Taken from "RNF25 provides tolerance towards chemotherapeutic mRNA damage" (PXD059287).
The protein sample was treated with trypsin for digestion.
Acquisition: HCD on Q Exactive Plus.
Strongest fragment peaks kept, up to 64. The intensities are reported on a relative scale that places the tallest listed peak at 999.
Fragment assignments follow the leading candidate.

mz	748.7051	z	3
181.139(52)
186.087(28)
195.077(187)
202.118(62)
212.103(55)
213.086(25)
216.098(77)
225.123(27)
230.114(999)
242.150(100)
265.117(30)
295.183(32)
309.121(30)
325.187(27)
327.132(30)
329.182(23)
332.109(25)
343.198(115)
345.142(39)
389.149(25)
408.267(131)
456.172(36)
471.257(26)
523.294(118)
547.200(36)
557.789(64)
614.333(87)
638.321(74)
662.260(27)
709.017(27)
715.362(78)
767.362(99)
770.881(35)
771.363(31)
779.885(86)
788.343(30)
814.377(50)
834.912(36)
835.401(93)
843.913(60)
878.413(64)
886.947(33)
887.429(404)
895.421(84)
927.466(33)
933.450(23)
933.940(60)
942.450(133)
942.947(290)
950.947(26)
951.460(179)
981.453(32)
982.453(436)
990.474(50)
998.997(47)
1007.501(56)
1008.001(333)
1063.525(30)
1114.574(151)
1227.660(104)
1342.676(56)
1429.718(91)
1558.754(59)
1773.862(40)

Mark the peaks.
181.139 y1, 295.183 y2, 408.267 y3, 523.294 y4, 638.321 y5, 767.362 y6, 895.421 y7, 982.453 y8, 1114.574 y9, 557.789 y9++, 1227.660 y10, 614.333 y10++, 1342.676 y11, 1429.718 y12, 715.362 y12++, 1558.754 y13, 779.885 y13++, 843.913 y14++, 1773.862 y15, 887.429 y15++, 951.460 y16++, 1008.001 y17++, 230.114 b2, 343.198 b3, 471.257 b4, 770.881 y13-H2O++, 771.363 y13-NH3++, 834.912 y14-H2O++, 835.401 y14-NH3++, 942.450 y16-H2O++, 942.947 y16-NH3++, 998.997 y17-H2O++, 1063.525 y18-NH3++, 212.103 b2-H2O, 213.086 b2-NH3, 325.187 b3-H2O, 202.118 a2, 216.098 int QS, 242.150 int QI, 327.132 int SQE-H2O, 329.182 int IQS, 332.109 int ESD, 345.142 int SQE

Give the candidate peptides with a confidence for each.
TQIQSQESDLK[Label:2H(4)]SQEDDLNR[Label:13C(6)] 99%

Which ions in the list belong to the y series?
y1, y2, y3, y4, y5, y6, y7, y8, y9, y10, y11, y12, y13, y14, y15, y16 and y17.

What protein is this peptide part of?
Epidermal growth factor receptor substrate 15-like 1 (EPS15L1, Q9UBC2), residues 482 to 500.

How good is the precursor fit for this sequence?
Error in ppm: +1.1 (calculated m/z 748.7043).

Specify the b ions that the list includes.
b2, b3 and b4.